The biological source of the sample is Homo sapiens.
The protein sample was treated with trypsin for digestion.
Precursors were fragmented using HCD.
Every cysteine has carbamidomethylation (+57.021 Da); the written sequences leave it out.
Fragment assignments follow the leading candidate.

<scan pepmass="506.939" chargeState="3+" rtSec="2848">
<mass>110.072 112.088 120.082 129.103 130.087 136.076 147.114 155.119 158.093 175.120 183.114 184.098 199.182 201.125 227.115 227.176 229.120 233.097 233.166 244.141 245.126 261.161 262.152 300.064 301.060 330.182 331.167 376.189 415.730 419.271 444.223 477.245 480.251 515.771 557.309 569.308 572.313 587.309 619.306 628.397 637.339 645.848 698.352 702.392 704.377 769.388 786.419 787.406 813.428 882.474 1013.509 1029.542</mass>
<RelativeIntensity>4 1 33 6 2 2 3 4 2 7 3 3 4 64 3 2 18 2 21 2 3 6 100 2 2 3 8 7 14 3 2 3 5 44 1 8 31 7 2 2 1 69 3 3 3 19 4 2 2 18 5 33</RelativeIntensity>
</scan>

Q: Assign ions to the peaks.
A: immonium R-NH3 = 112.09 | immonium F = 120.08 | y1-NH3 = 158.09 | y1 = 175.12 | a2 = 201.13 | b2 = 229.12 | LF-CO internal = 233.17 | y2-H2O = 244.14 | y2-NH3 = 245.13 | LF internal = 261.16 | y2 = 262.15 | b3 = 376.19 | y7++ = 415.73 | AESR internal = 444.22 | y8++ = 480.25 | y9++ = 515.77 | y5-H2O = 569.31 | y10++ = 572.31 | y11-NH3++ = 637.34 | y11++ = 645.85 | y12++ = 702.39 | y7-NH3 = 813.43 | y9-NH3 = 1013.51 | b9 = 1029.54

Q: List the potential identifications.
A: N(deam)LFIAESRPLDSR (99%)

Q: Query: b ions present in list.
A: b2, b3 and b9.

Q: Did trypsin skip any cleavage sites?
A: No missed cleavages.